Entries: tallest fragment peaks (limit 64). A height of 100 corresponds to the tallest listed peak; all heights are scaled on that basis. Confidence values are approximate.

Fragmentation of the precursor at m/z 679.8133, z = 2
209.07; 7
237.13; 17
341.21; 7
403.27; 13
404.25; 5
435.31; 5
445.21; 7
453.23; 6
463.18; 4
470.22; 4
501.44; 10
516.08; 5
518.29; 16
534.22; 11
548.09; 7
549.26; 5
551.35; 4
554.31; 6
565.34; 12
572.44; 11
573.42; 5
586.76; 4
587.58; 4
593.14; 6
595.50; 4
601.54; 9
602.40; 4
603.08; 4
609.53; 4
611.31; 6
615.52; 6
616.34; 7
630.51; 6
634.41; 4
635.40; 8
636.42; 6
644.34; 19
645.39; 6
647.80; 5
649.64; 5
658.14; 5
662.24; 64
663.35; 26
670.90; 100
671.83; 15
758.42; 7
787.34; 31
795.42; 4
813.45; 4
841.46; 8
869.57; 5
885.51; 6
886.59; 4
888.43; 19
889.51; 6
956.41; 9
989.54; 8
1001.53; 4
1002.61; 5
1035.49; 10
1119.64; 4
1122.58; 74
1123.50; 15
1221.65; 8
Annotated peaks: y(3) 403.27, y(4) 518.29, y(7) 787.34, y(8) 888.43, y(9) 1035.49, y(10) 1122.58, y(11) 1221.65, y(11)(2+) 611.31, b(2) 237.13, b(5) 572.44, b(8) 841.46, b(9) 956.41, y(5)-NH3 616.34, b(4)-H2O 453.23, b(5)-H2O 554.31, a(8) 813.45, precursor-H2O(2+) 670.90, b(5) isotope 573.42, y(8) isotope 889.51, y(10) isotope 1123.50
What it could be:
- HVSFTPGDDMPR - 99%
PTMs: none
Chemical formula: C58H87N17O19S
Calculated monoisotopic mass: 1357.6085 Da
Precursor mass error: +2.6 ppm
Bond coverage: 7 of 11
Neutral mass: 1357.612 Da
Order not shown by the fragments: P6-D8, M10-R12

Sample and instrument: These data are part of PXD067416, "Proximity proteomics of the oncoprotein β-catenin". Derived from Homo sapiens. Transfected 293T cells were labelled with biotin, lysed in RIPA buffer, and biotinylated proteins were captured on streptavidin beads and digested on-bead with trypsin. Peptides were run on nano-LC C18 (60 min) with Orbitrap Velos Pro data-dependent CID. Recorded for this sample: strain: HEK293T; material: cells, streptavidin pull-down of biotinylated proteins; genotype: BioID-CTNNB1 fusion, transient; treatment: biotin; dose: 50 µM biotin; time: 18 h biotin labelling; medium: DMEM with 10% fetal bovine serum. The protease used was trypsin. These are CID spectra acquired on LTQ Orbitrap Velos. The fragment scans are low resolution (about ±0.5 m/z).